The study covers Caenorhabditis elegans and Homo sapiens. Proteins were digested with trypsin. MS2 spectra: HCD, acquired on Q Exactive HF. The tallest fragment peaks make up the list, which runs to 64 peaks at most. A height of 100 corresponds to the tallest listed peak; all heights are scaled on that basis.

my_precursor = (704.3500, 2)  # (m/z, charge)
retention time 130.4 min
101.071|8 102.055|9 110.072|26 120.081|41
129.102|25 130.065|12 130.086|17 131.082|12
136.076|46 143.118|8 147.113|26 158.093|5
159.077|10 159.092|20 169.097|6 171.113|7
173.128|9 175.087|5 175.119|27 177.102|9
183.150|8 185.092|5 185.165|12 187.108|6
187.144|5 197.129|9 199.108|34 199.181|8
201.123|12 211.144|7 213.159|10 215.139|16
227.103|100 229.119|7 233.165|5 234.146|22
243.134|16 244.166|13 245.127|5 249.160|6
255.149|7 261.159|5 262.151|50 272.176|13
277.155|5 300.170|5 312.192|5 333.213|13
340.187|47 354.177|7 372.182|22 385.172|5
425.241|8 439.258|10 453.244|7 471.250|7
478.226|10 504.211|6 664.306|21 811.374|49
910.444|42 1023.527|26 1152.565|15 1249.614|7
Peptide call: SAPEIVFWTDSR (0.99)
Elemental formula: C64H94N16O20
Theoretical neutral mass: 1406.6830 Da
Share of listed intensity explained: 40%
Cleavages seen: 9 of 11
Taxon: Caenorhabditis elegans
Residues whose order the peaks leave open: S1-A2, T9-D10
What each peak is:
101.071|8 [unknown] 102.055|9 [imm. E] 110.072|26 [unknown] 120.081|41 [imm. F]
129.102|25 [unknown] 130.065|12 [unknown] 130.086|17 [unknown] 131.082|12 [a2]
136.076|46 [unknown] 143.118|8 [unknown] 147.113|26 [unknown] 158.093|5 [y1-NH3]
159.077|10 [b2] 159.092|20 [imm. W] 169.097|6 [unknown] 171.113|7 [unknown]
173.128|9 [unknown] 175.087|5 [unknown] 175.119|27 [y1] 177.102|9 [unknown]
183.150|8 [unknown] 185.092|5 [unknown] 185.165|12 [unknown] 187.108|6 [unknown]
187.144|5 [unknown] 197.129|9 [unknown] 199.108|34 [unknown] 199.181|8 [unknown]
201.123|12 [unknown] 211.144|7 [unknown] 213.159|10 [unknown] 215.139|16 [unknown]
227.103|100 [unknown] 229.119|7 [unknown] 233.165|5 [unknown] 234.146|22 [unknown]
243.134|16 [unknown] 244.166|13 [unknown] 245.127|5 [y2-NH3] 249.160|6 [unknown]
255.149|7 [unknown] 261.159|5 [unknown] 262.151|50 [y2] 272.176|13 [unknown]
277.155|5 [unknown] 300.170|5 [unknown] 312.192|5 [unknown] 333.213|13 [unknown]
340.187|47 [int(PEI)] 354.177|7 [unknown] 372.182|22 [unknown] 385.172|5 [b4]
425.241|8 [unknown] 439.258|10 [int(PEIV)] 453.244|7 [unknown] 471.250|7 [unknown]
478.226|10 [y4] 504.211|6 [unknown] 664.306|21 [y5] 811.374|49 [y6]
910.444|42 [y7] 1023.527|26 [y8] 1152.565|15 [y9] 1249.614|7 [y10]